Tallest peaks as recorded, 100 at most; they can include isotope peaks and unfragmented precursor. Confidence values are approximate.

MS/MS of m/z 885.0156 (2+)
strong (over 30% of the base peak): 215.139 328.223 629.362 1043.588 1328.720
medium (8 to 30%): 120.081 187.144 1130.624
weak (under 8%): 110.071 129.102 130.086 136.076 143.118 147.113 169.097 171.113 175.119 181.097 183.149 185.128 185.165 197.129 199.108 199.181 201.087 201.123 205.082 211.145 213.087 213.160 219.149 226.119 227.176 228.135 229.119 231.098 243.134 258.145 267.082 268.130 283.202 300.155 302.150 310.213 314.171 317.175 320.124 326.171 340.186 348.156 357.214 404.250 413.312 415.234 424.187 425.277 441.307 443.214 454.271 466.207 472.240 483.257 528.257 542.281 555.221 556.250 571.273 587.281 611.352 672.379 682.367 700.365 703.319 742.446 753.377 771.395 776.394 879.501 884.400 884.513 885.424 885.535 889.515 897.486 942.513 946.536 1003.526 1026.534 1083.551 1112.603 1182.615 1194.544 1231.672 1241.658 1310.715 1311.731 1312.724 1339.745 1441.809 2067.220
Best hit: TLLIPTSPGFLPQTGVK (confidence 0.99)
Chemical formula: C83H137N19O23 | Backbone bonds with an ion: 12 of 16 | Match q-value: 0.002 | Order not shown by the fragments: T1-L2, P12-Q13, T14-V16
Peak labels: y1 = 147.113 | y4 = 404.250 | y6 = 629.362 | y7 = 742.446 | y8 = 889.515 | y9 = 946.536 | y10 = 1043.588 | y11 = 1130.624 | y12 = 1231.672 | y13 = 1328.720 | y14 = 1441.809 | b2 = 215.139 | b3 = 328.223 | b4 = 441.307 | y1-H2O = 129.102 | y1-NH3 = 130.086 | y6-H2O = 611.352 | y11-H2O = 1112.603 | y13-H2O = 1310.715 | b2-H2O = 197.129 | b3-H2O = 310.213 | a2 = 187.144 | a4 = 413.312 | int(PT-CO) = 171.113 | int(PT-H2O) = 181.097 | int(IP-CO) = 183.149 | int(PT) = 199.108 | int(LL-CO) = 199.181 | int(IP) = 211.145 | int(PQ) = 226.119 | int(LL) = 227.176 | int(TGV) = 258.145 | int(PGF) = 302.150 | int(PGFL) = 415.234 | int(LIPT) = 425.277 | int(PQTGV) = 483.257 | int(PTSPGF) = 587.281 | Imm-F = 120.081

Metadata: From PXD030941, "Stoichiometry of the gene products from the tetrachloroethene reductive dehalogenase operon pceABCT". The protein sample was treated with trypsin for digestion. MS used: Orbitrap Exploris 480.